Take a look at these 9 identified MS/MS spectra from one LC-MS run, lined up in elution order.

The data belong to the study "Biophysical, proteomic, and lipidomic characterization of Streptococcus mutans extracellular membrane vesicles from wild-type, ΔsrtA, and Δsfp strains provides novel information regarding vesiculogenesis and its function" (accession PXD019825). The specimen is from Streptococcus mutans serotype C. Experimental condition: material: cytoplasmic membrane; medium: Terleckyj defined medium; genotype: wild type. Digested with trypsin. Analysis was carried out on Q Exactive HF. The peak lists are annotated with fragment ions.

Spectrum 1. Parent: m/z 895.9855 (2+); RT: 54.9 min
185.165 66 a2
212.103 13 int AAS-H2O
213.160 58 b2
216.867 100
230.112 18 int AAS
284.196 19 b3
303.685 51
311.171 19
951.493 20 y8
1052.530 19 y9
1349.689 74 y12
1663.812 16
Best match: VIAASPSITAQNTYINK (90%)

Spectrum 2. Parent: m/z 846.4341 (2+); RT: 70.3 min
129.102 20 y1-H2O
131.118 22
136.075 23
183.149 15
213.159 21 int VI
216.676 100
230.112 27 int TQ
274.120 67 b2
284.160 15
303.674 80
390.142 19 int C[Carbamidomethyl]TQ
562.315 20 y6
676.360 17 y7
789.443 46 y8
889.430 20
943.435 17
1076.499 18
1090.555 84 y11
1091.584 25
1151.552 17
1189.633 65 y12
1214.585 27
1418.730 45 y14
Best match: LC[Carbamidomethyl]TQVSDVINSAASVK (90%)

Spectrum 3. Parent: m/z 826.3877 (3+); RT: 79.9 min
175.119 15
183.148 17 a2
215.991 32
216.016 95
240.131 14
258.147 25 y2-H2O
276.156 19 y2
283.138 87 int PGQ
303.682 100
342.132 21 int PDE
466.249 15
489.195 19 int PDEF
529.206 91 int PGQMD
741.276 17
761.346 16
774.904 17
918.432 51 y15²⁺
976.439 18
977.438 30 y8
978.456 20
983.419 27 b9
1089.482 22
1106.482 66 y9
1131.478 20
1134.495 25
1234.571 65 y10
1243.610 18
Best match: IPGQMDPDEFIKENSEEELEK (90%)

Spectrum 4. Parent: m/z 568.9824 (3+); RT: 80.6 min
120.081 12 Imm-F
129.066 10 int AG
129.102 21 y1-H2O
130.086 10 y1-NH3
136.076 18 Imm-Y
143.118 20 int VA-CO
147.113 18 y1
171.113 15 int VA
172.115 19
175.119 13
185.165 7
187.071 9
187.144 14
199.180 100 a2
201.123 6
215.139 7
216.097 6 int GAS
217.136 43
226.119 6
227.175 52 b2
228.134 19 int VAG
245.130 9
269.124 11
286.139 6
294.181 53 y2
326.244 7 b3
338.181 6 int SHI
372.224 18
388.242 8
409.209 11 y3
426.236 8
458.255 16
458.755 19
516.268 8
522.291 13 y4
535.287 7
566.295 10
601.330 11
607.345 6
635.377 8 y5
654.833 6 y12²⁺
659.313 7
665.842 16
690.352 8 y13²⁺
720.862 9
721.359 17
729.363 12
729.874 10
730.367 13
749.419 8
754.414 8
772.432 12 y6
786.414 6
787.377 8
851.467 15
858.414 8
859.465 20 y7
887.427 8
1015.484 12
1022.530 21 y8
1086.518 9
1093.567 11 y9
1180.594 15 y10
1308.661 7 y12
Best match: LIVAGASAYSHIIDFK (99%)

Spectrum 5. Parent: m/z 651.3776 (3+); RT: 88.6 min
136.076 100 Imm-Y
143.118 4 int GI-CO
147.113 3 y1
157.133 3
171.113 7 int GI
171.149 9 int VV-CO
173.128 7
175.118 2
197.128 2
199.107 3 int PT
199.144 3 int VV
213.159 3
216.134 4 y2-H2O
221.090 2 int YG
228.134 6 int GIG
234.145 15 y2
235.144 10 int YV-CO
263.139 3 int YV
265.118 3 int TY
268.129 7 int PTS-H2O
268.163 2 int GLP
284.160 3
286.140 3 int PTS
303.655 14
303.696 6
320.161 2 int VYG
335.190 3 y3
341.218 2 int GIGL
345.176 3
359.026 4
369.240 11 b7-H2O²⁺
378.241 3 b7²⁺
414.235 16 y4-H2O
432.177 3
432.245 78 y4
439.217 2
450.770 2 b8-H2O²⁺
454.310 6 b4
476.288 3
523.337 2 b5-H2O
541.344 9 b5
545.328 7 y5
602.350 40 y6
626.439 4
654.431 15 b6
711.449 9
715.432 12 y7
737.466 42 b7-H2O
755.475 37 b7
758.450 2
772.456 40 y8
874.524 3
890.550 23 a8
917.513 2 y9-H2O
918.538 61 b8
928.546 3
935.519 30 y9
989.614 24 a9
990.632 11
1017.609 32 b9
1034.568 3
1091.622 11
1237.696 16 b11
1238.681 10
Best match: RVVVSLTYVYGIGLPTSK (99%)

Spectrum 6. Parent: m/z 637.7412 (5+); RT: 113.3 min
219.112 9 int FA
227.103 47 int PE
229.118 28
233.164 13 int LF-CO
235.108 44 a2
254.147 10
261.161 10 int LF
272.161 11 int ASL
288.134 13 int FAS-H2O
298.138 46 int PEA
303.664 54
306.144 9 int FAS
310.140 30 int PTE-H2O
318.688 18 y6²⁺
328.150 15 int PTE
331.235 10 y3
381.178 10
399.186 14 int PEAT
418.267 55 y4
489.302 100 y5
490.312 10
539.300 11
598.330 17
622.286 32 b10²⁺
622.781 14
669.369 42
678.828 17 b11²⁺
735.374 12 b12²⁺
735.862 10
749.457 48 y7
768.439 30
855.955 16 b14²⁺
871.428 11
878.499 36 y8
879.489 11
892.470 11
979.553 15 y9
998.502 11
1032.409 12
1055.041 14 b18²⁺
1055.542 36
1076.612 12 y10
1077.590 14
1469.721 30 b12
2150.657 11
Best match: DFKDTLHEEQLIKIPEATPTELFASLAK (90%)

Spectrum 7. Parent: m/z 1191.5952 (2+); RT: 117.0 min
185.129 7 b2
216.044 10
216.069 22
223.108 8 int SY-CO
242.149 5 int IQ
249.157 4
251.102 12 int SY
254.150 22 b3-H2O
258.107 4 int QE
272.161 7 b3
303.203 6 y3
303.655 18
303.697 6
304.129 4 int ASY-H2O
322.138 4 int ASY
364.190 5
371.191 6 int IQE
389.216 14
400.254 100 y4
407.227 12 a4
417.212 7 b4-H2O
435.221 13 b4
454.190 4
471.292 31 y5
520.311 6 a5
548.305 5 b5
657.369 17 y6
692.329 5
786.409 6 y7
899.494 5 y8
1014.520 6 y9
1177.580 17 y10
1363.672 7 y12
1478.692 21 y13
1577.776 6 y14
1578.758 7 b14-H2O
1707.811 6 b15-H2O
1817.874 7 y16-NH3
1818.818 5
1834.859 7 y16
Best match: LASYIQEVDSVYDIEWAPGVK (99%)

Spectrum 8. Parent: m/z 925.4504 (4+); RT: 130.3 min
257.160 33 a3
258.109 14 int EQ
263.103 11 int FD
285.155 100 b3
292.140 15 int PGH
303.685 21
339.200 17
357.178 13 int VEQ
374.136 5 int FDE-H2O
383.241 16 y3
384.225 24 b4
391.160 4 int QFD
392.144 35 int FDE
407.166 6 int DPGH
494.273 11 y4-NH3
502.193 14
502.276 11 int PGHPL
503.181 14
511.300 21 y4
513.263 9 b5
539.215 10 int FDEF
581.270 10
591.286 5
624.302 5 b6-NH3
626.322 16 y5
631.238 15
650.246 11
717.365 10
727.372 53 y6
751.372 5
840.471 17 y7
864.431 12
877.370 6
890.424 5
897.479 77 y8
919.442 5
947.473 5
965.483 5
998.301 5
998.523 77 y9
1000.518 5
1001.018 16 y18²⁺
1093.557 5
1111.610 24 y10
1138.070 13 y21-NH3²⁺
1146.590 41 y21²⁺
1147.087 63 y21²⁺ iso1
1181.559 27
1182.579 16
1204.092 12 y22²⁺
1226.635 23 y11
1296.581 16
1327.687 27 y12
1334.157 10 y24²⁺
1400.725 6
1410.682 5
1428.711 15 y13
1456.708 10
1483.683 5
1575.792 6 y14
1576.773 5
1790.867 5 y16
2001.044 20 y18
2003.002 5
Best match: GNIVEQFDEFIDPGHPLSQFTTDLTGITDQHVK (99%)

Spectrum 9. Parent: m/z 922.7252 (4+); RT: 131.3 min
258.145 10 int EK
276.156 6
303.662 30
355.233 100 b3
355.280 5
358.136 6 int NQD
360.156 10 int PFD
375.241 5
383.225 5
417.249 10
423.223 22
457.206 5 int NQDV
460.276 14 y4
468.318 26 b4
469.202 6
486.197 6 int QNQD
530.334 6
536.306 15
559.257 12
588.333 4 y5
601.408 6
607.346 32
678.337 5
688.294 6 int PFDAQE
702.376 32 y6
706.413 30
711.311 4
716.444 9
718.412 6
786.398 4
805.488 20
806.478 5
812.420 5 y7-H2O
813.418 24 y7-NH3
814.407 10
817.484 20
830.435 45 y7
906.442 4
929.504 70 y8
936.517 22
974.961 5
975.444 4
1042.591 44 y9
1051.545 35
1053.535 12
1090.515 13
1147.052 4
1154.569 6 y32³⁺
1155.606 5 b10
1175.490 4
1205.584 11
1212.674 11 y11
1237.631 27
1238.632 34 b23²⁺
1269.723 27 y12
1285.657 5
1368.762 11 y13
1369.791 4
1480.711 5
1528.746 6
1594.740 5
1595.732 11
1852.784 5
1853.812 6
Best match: ILQLPFDAQEASEAEKEYTGVVGGLLVQNQDVVK (90%)